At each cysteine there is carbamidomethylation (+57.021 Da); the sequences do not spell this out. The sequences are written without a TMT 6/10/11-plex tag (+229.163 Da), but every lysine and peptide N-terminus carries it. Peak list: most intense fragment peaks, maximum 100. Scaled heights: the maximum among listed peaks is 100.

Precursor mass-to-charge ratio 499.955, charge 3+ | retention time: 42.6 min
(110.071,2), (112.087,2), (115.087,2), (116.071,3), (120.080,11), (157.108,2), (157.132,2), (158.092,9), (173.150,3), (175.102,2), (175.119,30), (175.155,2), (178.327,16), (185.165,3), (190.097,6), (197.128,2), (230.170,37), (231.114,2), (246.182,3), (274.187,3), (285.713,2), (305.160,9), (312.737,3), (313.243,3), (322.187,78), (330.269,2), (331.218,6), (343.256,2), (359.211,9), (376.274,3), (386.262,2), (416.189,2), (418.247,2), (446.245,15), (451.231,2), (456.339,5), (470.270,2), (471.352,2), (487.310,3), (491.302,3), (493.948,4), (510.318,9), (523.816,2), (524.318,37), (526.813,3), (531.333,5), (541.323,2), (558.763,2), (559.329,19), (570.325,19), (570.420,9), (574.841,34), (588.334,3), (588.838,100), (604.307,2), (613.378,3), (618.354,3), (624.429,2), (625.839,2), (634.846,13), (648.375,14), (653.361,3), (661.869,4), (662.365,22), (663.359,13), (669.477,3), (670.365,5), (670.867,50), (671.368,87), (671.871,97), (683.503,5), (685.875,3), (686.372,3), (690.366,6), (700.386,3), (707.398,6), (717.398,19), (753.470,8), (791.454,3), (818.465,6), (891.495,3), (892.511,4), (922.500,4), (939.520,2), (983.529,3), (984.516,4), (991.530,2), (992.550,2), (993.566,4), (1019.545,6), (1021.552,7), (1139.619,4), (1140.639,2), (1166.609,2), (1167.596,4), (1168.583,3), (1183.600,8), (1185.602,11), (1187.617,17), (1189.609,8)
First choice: ESIMKEFR
Confidence in the match: almost certain
Runners-up: n/a
Formula: C61[13C]8H114N14[15N]2O18S
From protein: Eukaryotic initiation factor 4A-III (EIF4A3, P38919)
Organism: Homo sapiens
Neutral mass: 1496.843 Da
Order taken from the database: none
Assignments: 112.087 [immonium R-NH3] | 120.080 [immonium F] | 157.108 [y1-H2O+] | 158.092 [y1-NH3+] | 175.119 [y1+] | 230.170 [whole tag] | 305.160 [y2-NH3+] | 322.187 [y2+] | 331.218 [a1+] | 359.211 [b1+] | 418.247 [a2+] | 446.245 [b2+] | 451.231 [y3+] | 470.270 [y5++] | 493.948 [p-H2O+++] | 524.318 [b5++] | 526.813 [y6++] | 531.333 [a3+] | 541.323 [b3-H2O+] | 559.329 [b3+] | 570.325 [y7++] | 588.838 [b6++] | 653.361 [b7-H2O++] | 662.365 [b7++] | 690.366 [b4+] | 791.454 [y4-NH3+] | 922.500 [y5-NH3+] | 939.520 [y5+]

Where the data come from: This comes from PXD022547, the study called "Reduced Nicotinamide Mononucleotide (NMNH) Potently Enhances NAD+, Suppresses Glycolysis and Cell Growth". Origin (species): Homo sapiens. The proteins underwent trypsin digestion. Tandem mass spectra were obtained on Orbitrap Fusion Lumos by means of HCD fragmentation.